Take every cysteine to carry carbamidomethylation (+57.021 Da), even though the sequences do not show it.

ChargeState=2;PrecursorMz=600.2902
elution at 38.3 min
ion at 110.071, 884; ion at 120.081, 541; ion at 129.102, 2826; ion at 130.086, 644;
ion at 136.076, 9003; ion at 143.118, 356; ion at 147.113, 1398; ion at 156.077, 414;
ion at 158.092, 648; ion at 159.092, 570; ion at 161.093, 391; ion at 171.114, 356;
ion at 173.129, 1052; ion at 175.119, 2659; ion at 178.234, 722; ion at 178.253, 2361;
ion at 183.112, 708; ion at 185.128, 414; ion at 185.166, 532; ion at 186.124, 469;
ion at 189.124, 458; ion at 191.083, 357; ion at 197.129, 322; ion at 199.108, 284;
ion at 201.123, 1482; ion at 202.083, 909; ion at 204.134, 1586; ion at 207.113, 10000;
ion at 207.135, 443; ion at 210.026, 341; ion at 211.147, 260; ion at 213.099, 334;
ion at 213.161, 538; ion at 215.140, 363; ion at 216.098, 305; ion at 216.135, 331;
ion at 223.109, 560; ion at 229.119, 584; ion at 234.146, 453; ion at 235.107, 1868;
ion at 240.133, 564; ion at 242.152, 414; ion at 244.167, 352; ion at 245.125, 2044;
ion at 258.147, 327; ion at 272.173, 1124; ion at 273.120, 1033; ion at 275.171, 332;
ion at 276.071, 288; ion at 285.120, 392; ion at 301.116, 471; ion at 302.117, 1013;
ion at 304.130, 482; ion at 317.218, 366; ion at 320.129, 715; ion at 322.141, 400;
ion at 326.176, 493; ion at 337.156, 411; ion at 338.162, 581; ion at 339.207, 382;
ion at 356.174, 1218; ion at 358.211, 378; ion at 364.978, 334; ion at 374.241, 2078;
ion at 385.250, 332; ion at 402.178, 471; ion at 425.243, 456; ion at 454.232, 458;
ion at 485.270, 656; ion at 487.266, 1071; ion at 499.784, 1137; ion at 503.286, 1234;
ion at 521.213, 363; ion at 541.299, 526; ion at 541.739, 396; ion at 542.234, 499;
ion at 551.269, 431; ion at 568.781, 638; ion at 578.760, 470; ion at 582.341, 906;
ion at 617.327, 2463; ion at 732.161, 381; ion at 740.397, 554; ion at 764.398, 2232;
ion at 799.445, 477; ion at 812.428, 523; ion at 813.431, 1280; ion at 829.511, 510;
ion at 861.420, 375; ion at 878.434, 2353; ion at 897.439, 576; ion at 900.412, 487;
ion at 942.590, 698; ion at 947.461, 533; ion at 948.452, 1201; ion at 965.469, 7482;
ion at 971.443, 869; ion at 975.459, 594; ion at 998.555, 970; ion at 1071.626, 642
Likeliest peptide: AYSNFNEGLGK
Reliability: 99%
PTMs: none | Formula: C53H78N14O18 | Theoretical neutral mass: 1198.5619 Da | Error: +3.3 ppm | Share of listed intensity explained: 52% | Bonds covered: 9 of 10 | Neutral mass: 1198.566 Da | Order taken from the database: A1-Y2
Fragment ions: 120.081: imm F; 129.102: y1-H2O; 130.086: y1-NH3; 136.076: imm Y; 143.118: GL-CO internal; 147.113: y1; 171.114: GL internal; 186.124: y2-H2O; 202.083: SN internal; 204.134: y2; 207.113: a2; 235.107: b2; 301.116: NEG internal; 304.130: b3-H2O; 317.218: y3; 322.141: b3; 374.241: y4; 485.270: y5-H2O; 503.286: y5; 617.327: y6; 764.398: y7; 861.420: y8-NH3; 878.434: y8; 947.461: y9-H2O; 948.452: y9-NH3; 965.469: y9

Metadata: The sample material stems from Moorella thermoacetica ATCC 39073. Sample conditions: strain: ATCC 39073. Cleaved with trypsin. Fragment spectra were generated by HCD and measured on Orbitrap Fusion Lumos.